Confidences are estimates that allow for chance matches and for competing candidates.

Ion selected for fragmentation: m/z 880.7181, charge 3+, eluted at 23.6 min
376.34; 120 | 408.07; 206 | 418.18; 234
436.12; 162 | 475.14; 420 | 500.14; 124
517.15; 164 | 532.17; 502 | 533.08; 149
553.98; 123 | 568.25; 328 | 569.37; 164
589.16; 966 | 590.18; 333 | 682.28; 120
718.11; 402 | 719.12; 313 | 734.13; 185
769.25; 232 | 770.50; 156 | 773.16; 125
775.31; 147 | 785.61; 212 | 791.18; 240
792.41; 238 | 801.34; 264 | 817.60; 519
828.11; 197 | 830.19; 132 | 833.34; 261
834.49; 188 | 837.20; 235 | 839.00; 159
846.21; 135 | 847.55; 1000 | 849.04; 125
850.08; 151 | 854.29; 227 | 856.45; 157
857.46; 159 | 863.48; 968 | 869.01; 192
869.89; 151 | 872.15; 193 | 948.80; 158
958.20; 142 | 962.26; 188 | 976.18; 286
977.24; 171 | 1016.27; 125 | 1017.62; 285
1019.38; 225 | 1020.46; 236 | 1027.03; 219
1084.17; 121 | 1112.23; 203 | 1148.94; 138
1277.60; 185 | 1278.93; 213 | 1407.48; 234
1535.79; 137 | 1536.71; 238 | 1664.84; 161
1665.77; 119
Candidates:
  [TMT6plex]-AGPLGGSSYEEEEEEEEGGGGGER (prob. 0.99)
Modifications: a TMT 6/10/11-plex tag on the N-terminus; Elemental formula: C104[13C]4H163N28[15N]O48; Matched intensity: 47%; Cleavages seen: 13 of 23; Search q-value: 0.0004; From protein: Nectin-1 (NECTIN1, Q15223); Precursor neutral mass: 2639.132 Da; Order not fixed by the main ion series: A1-L4, G5-S7, G21-R24
Explained peaks:
y4 418.18
y5 475.14
y6 532.17
y6 13C 533.08
b4 568.25
b4 13C 569.37
y7 589.16
y7 13C 590.18
b6 or y13^2 682.28
y8 718.11
b7 769.25
y9-NH3 830.19
y9 847.55
b8 856.45
y10-H2O 958.20
b16^2 962.26
y10 976.18
y10 13C 977.24
b17-H2O^2 1017.62
b9 1019.38
b20^2 1112.23
b11 1277.60
b13 1535.79
b14 1664.84
b14 13C 1665.77

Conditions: Sample: Homo sapiens. The sample: material: cells (streptavidin-enriched proximity-labeled proteins); genotype: doxycycline-inducible AT1R-APEX overexpression; extract: biotin-streptavidin enrichment; method: TMT multiplexed labeling, Orbitrap. The peptides come from proteins digested with trypsin. The technique used to fragment the peptides was CID. MS2 resolution: low (0.5 m/z tolerance).